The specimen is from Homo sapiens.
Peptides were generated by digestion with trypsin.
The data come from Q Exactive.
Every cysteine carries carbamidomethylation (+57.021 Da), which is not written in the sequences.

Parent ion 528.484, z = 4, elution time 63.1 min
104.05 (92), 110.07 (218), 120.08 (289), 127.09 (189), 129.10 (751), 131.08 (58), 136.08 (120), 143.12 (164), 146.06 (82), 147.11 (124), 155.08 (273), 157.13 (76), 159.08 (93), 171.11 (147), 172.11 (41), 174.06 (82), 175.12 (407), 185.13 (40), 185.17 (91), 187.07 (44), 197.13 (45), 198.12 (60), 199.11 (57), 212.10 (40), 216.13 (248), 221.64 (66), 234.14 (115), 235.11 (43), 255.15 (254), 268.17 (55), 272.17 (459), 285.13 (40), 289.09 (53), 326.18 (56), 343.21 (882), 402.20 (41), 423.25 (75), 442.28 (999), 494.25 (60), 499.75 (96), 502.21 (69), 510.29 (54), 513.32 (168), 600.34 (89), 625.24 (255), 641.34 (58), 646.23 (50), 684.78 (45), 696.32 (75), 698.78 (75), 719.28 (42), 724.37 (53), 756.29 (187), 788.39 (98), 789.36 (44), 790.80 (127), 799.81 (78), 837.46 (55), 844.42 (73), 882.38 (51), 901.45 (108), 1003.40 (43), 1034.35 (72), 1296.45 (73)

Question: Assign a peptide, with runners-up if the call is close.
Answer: SKGESDDFHMDFDSAVAPR
Estimated confidence: 0.99

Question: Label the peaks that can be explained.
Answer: 104.05 -> Imm-M, 110.07 -> Imm-H, 120.08 -> Imm-F, 131.08 -> SA-CO internal, 143.12 -> AV-CO internal, 159.08 -> SA internal, 171.11 -> AV internal, 172.11 -> y3++, 175.12 -> y1+, 187.07 -> GE internal, 198.12 -> b2-H2O+, 199.11 -> b2-NH3+, 216.13 -> b2+, 221.64 -> y4++, 255.15 -> b3-H2O+, 268.17 -> VAP internal, 272.17 -> y2+, 285.13 -> FH internal, 326.18 -> y3-NH3+, 343.21 -> y3+, 402.20 -> b4+, 442.28 -> y4+, 502.21 -> b9++, 513.32 -> y5+, 600.34 -> y6+, 625.24 -> b11++, 698.78 -> b12++, 719.28 -> b7+, 756.29 -> b13++, 790.80 -> b14-H2O++, 799.81 -> b14++, 844.42 -> y8-H2O+, 1003.40 -> b9+

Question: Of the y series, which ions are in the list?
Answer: y1, y2, y3, y4, y5 and y6.

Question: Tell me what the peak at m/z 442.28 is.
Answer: At m/z 442.28 the ion is y4+, which denotes the last 4 residues (VAPR), charge 1+.